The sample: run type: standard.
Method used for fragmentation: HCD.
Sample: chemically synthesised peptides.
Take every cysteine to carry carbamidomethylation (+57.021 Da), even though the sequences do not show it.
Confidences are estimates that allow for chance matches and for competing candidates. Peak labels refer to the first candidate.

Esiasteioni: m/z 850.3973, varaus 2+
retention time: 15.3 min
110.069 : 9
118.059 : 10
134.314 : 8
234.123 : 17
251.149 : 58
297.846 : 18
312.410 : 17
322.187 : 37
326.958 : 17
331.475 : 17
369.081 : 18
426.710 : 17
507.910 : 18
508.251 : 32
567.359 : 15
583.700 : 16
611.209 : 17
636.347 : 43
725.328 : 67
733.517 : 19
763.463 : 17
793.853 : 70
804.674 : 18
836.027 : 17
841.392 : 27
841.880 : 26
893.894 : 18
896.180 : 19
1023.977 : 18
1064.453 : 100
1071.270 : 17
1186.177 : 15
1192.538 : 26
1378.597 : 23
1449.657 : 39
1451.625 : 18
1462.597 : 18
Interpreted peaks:
1064.45  y8
1192.54  y9
1378.60  y11
1449.66  y12
725.33  y12²⁺
793.85  y13²⁺
251.15  b2
322.19  b3
508.25  b5
636.35  b6
841.39  precursor-H2O²⁺
841.88  precursor-NH3²⁺
110.07  imm(H)
Sequence: IHAGEKPITCEECR
Confidence: probable
Modified residues: only the fixed ones | Formula: C69H114N22O24S2 | Calculated monoisotopic mass: 1698.7818 Da | Mass error: -1.0 ppm | Explained intensity: 58% | Measured neutral mass: 1698.780 Da